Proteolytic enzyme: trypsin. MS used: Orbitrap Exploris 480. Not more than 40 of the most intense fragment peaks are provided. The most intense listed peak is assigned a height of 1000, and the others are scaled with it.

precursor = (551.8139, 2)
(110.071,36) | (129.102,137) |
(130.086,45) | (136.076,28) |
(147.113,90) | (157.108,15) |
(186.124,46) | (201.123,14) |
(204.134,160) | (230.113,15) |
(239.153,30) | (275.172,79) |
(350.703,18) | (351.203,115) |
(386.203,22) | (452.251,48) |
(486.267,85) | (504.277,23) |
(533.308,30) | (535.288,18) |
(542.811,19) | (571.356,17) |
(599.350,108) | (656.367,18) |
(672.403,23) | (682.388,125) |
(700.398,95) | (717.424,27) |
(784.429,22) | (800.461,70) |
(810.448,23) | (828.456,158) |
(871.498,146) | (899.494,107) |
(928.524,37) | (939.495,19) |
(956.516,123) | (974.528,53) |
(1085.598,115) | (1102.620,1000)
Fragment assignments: 147.113 (y1), 204.134 (y2), 275.172 (y3), 504.277 (y5), 486.267 (b4), 599.350 (b5), 700.398 (b6), 350.703 (b6^2), 828.456 (b7), 899.494 (b8), 956.516 (b9), 129.102 (y1-H2O), 130.086 (y1-NH3), 186.124 (y2-H2O), 386.203 (y4-NH3), 682.388 (b6-H2O), 810.448 (b7-H2O), 939.495 (b9-NH3), 571.356 (a5), 672.403 (a6), 800.461 (a7), 871.498 (a8), 928.524 (a9), 542.811 (prec-H2O^2), 1102.620 (prec)
Peptide call: RLSEITQAGK
Estimated probability: 99%
Modified residues: none
Molecular formula: C46H83N15O16
Monoisotopic mass: 1101.6142 Da
Explained intensity: 83%
Cleavages seen: 6 of 9
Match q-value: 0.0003
Precursor neutral mass: 1101.613 Da
Stretches of unproven order: R1-E4